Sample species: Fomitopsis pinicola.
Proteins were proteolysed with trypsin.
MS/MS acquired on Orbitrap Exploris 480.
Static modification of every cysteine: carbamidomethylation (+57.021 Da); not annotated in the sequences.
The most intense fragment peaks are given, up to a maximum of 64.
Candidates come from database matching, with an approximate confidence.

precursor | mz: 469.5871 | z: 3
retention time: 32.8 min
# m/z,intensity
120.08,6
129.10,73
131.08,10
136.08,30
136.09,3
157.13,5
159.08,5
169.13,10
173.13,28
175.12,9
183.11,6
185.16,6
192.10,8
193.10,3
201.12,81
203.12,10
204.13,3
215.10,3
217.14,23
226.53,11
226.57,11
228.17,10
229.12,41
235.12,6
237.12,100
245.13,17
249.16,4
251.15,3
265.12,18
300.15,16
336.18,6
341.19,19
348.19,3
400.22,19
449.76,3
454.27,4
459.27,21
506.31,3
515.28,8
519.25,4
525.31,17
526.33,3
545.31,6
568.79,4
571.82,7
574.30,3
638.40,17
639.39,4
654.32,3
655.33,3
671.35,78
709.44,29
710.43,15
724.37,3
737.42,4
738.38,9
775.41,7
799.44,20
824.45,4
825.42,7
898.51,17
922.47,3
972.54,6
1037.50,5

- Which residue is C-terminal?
  Arginine (R)

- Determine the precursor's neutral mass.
  By the relation M = (m/z − 1.00728) × 3, M is 1405.739 Da.

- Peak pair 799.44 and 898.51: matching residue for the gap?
  For a gap of 99.07, the match is valine (V), with residue mass 99.07.

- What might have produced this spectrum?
    TYIMVKPDGVQR (confident)

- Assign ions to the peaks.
  175.12 (y1 +R); 459.27 (y4 +GVQ); 574.30 (y5 +D); 671.35 (y6 +P); 336.18 (y6++); 799.44 (y7 +K); 400.22 (y7++); 898.51 (y8 +V); 449.76 (y8++); 515.28 (y9++ +M); 571.82 (y10++ +I); 265.12 (b2 +TY); 654.32 (y6-NH3); 237.12 (a2); 136.08 (imm Y)
Probably co-isolated: DLALAIHGK, charge 2, m/z 469.28; its peaks: 204.13 (y2); 229.12 (b2); 300.15 (b3); 341.19 (y3); 454.27 (y4); 525.31 (y5); 638.40 (y6); 709.44 (y7)